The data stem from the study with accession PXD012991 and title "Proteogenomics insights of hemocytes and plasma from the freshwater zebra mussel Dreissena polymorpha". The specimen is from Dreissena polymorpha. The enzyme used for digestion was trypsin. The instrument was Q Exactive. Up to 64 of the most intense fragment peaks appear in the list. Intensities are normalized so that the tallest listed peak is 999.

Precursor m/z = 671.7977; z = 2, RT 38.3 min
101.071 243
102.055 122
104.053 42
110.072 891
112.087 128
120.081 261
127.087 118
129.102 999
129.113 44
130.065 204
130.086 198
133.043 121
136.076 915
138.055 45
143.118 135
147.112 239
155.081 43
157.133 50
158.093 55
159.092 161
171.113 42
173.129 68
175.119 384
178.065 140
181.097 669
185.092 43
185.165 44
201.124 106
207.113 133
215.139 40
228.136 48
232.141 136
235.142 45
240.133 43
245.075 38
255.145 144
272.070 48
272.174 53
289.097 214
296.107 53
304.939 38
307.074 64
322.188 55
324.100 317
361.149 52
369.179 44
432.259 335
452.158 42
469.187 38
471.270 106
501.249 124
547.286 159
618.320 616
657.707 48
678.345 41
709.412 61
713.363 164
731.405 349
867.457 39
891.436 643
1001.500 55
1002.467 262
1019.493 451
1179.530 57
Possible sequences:
* YC[Carbamidomethyl]QC[Carbamidomethyl]IADTVGR, 99%
PTMs: carbamidomethylation on C2 and carbamidomethylation on C4 | Elemental formula: C54H87N17O19S2 | Calculated mass: 1341.5806 Da | Bonds covered: 9 of 10 | Protein: DDHD domain-containing protein (DPMN_034193, A0A9D4M858) | Location: 540-550 | Organism: Dreissena polymorpha | Measured neutral mass: 1341.581 Da | Order taken from the database: T8-V9
Peak annotations:
101.07: immonium Q
112.09: immonium R-NH3
129.11: immonium R
133.04: immonium C(cam)
136.08: immonium Y
158.09: y1-NH3
173.13: internal TV-CO
175.12: y1
201.12: internal TV
232.14: y2
289.10: internal C[Carbamidomethyl]Q
296.11: a2
324.10: b2
432.26: y4
452.16: b3
501.25: y9-H2O++
547.29: y5
618.32: y6
731.41: y7
891.44: y8
1002.47: y9-NH3
1019.49: y9
1179.53: y10